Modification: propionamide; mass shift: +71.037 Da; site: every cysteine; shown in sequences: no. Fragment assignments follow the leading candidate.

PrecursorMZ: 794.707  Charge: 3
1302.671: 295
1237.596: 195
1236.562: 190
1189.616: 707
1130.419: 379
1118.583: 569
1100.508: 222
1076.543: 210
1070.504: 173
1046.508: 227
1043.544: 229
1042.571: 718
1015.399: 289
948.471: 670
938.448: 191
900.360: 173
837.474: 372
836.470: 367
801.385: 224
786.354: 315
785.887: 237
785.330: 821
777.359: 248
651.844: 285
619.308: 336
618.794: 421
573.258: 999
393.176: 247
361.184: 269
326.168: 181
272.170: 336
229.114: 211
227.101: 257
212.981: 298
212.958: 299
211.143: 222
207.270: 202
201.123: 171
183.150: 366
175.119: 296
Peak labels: 175.119: y1, 361.184: y3, 573.258: y5, 785.330: y7, 393.176: y7++, 900.360: y8, 1015.399: y9, 1130.419: y10, 1042.571: b10, 326.168: internal DPL
Possible peptides:
* KIPIVSSMADPLDDDPDPDEGR - 0.90
Modified residues: none
Theoretical neutral mass: 2381.1057 Da
Share of listed intensity explained: 33%
Cleavages seen: 8 of 21
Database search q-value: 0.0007
Protein match: Na(+)/H(+) exchange regulatory cofactor NHE-RF3 (PDZK1, Q3T0X8)
Organism: Bos taurus
Residues the ladder does not order: K1-D10, P11-L12, P16-D17, P18-D19, E20-G21

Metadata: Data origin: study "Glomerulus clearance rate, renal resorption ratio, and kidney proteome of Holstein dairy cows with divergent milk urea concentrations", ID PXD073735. The sample was obtained from Bos taurus. Experimental condition: strain: German Holstein; material: kidney cortex and medulla; medium: total mixed ration, 15% crude protein. The proteins underwent trypsin digestion. Data were collected on Q Exactive HF.